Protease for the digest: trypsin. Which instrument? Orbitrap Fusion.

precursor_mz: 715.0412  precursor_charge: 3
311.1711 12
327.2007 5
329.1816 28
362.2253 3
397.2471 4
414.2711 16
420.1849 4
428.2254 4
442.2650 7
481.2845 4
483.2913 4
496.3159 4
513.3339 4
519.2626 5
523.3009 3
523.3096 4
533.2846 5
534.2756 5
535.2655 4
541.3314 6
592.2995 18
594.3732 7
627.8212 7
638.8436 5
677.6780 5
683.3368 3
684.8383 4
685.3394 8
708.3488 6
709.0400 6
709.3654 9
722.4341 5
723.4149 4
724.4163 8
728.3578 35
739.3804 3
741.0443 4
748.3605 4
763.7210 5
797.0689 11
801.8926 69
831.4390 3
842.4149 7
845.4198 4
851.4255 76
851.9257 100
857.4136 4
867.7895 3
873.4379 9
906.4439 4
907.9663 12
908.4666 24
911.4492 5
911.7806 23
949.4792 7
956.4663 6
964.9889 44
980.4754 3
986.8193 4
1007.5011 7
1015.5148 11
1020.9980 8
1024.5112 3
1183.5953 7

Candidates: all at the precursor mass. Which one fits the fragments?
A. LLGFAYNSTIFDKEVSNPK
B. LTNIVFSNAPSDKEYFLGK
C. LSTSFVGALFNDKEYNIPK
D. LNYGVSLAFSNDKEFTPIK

B - LTNIVFSNAPSDKEYFLGK.

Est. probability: 0.99
Fragment ions: 311.1711 = b3-H2O, 327.2007 = int. NIV, 329.1816 = b3, 414.2711 = a4, 420.1849 = int. FSNA, 442.2650 = b4, 535.2655 = y9-NH3^2, 541.3314 = b5, 592.2995 = y10^2, 627.8212 = y11^2, 684.8383 = y12^2, 709.0400 = parent-H2O^3, 709.3654 = parent-NH3^3, 728.3578 = y13^2, 801.8926 = y14^2, 842.4149 = y15-H2O^2, 851.4255 = y15^2, 851.9257 = y15^2+i, 907.9663 = y16^2, 908.4666 = y16^2+i, 964.9889 = y17^2, 1015.5148 = y18^2, 1183.5953 = y10